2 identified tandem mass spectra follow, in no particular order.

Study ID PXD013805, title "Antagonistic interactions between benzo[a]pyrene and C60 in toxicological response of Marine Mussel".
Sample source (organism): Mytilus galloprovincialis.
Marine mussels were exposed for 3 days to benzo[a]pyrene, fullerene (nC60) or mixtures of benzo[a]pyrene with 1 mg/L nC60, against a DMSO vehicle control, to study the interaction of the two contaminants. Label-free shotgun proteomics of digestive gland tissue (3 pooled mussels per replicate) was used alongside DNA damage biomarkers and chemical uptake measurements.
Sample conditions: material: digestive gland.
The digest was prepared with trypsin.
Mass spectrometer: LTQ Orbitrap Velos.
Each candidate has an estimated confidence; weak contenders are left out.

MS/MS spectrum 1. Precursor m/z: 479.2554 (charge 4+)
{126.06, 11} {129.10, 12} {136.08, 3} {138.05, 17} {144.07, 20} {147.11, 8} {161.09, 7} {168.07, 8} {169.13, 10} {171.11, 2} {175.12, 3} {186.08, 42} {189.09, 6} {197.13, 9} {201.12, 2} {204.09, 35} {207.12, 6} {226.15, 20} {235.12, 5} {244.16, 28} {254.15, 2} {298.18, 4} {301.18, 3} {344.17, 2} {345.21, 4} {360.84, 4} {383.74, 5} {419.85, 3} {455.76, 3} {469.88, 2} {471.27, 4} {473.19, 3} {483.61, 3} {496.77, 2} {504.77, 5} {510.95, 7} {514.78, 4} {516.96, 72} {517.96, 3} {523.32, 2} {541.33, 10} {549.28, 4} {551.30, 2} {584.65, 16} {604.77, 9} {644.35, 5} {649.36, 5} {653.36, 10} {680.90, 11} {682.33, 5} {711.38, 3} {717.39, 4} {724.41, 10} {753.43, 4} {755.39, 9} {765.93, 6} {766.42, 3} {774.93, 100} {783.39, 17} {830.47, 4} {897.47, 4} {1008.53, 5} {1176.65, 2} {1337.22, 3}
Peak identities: 147.11: y1, 244.16: y2, 345.21: y3, 541.33: y5, 383.74: y7++, 680.90: y12++, 724.41: y13++, 189.09: b2, 549.28: b5, 783.39: b7, 1008.53: b9, 504.77: b9++, 653.36: b12++, 129.10: y1-H2O, 226.15: y2-H2O, 523.32: y5-H2O, 644.35: b12-H2O++, 161.09: a2, 755.39: a7, 138.05: oxonium HexNAc fragment, 144.07: oxonium HexNAc fragment, 168.07: oxonium HexNAc-2H2O, 186.08: oxonium HexNAc-H2O, 204.09: oxonium HexNAc, 516.96: Y0+++, 584.65: Y1+++, 774.93: Y0++, 169.13: internal PV-CO, 197.13: internal PV, 201.12: internal VT, 207.12: internal PH-CO, 235.12: internal PH, 298.18: internal PVT
Rank 1: TSGFRPHPKPVTPK + O-linked sugar of composition HexNAc1Hex1 (+365.132 Da) (site open) 0.90

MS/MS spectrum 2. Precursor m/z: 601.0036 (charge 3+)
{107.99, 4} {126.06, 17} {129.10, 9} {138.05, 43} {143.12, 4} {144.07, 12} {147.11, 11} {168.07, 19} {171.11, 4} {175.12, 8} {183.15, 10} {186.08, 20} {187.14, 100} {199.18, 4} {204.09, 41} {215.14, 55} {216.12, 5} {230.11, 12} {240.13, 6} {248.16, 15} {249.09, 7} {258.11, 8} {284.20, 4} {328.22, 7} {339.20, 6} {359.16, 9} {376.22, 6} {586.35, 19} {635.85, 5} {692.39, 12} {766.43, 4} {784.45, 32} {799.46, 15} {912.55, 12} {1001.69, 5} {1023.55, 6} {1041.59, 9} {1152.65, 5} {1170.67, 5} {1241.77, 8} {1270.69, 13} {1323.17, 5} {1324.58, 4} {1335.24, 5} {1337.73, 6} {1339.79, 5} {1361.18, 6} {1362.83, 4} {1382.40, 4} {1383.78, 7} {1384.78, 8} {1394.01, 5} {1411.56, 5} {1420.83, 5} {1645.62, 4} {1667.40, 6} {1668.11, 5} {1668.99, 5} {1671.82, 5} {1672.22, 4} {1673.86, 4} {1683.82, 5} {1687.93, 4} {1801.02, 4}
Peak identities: 147.11: y1, 248.16: y2, 376.22: y3, 586.35: y5, 784.45: y7, 912.55: y8, 1041.59: y9, 1270.69: y11, 635.85: y11++, 1383.78: y12, 692.39: y12++, 215.14: b2, 328.22: b3, 129.10: y1-H2O, 766.43: y7-H2O, 187.14: a2, 138.05: oxonium HexNAc fragment, 144.07: oxonium HexNAc fragment, 168.07: oxonium HexNAc-2H2O, 186.08: oxonium HexNAc-H2O, 204.09: oxonium HexNAc, 799.46: Y0++, 1801.02: Y1, 230.11: internal TQ, 258.11: internal QE, 339.20: internal PIQ, 1384.78: y12 M+1
Rank 1: TIITQEKPTPIQTK, carrying O-linked sugar of composition HexNAc1 (+203.079 Da) at an undetermined site 0.90